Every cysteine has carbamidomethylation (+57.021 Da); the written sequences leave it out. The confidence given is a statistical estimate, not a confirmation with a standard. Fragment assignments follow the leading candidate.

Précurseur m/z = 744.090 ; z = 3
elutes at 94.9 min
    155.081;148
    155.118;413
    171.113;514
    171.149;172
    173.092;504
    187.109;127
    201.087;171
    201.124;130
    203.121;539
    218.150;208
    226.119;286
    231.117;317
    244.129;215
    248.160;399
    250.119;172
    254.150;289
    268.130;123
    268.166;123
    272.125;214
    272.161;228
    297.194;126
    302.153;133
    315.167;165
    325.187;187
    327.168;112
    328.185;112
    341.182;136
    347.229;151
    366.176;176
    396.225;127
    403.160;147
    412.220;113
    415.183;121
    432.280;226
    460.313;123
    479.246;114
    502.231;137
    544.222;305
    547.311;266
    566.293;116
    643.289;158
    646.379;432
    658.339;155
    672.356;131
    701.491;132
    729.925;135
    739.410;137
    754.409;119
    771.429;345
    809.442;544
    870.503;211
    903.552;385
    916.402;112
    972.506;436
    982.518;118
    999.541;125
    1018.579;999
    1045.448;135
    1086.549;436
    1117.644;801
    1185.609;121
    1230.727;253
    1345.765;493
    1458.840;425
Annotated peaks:
* 248.160 = y2 +TK
* 347.229 = y3 +V
* 460.313 = y4 +L
* 701.491 = y6 +KL
* 903.552 = y8 +SD
* 1018.579 = y9 +N(deam)
* 1117.644 = y10 +V
* 1230.727 = y11 +I
* 1345.765 = y12 +D
* 1458.840 = y13 +L
* 729.925 = y13²⁺
* 171.113 = b2 +VA
* 272.161 = b3 +T
* 254.150 = b3-H2O
* 325.187 = b4-H2O
* 396.225 = b5-H2O
* 754.409 = b9-H2O
* 982.518 = b11-H2O
* 226.119 = int ATA-H2O
* 244.129 = int ATA
* 315.167 = int ATAA
* 328.185 = int VLD
ID: VATAATASVLDIVN(deam)SDKLLVTK 99%
Mods: deamidation on N14 | Chemical formula: C98H172N24O34 | Theoretical neutral mass: 2229.2468 Da | Cleavages seen: 12 of 21 | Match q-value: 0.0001 | Protein's organism: Streptococcus mutans | Measured neutral mass: 2229.248 Da | Residues whose order the peaks leave open: V1-A2, A4-V9, S15-D16, K17-L18, T21-K22

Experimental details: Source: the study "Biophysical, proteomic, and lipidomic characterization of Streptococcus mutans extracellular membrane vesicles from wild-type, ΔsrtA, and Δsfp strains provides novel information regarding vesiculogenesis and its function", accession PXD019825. The sample was sourced from Streptococcus mutans serotype C. Conditions of this sample: material: cytoplasmic membrane; medium: Terleckyj defined medium; genotype: srtA deletion. Enzyme used for proteolysis: trypsin. Spectrometer: Q Exactive HF.